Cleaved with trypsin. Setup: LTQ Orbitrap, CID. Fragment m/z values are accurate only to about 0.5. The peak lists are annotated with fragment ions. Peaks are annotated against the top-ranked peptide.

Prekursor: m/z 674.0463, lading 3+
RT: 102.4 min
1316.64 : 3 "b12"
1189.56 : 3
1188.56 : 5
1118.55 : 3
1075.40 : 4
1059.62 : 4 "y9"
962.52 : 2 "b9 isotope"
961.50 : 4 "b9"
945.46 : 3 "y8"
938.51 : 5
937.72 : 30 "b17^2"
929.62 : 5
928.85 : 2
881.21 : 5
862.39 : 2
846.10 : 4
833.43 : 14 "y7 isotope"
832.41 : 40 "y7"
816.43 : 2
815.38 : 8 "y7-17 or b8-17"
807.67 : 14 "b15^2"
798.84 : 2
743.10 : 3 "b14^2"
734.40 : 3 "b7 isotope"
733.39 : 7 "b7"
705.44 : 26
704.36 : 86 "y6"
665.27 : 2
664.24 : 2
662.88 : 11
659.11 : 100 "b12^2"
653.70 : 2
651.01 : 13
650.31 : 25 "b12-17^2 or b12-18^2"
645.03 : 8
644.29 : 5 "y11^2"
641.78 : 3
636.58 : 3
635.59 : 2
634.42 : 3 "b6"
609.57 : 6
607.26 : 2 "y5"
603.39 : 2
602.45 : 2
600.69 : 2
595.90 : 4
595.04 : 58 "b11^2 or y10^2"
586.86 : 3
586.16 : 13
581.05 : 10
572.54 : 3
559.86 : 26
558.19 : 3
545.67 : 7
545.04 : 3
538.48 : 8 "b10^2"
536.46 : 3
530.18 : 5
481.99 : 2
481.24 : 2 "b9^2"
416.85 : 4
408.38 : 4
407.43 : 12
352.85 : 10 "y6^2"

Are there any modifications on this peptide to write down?
None.

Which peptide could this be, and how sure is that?
VNVHALVVENLQPAEFLK (99%)

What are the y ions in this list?
y5, y6, y7, y8, y9 and y11.

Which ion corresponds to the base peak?
m/z 659.11 corresponds to b12^2, i.e. the first 12 residues (VNVHALVVENLQ), charge 2+.

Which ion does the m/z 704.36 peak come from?
m/z 704.36 corresponds to y6, i.e. the last 6 residues (PAEFLK), charge 1+.

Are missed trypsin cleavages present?
No.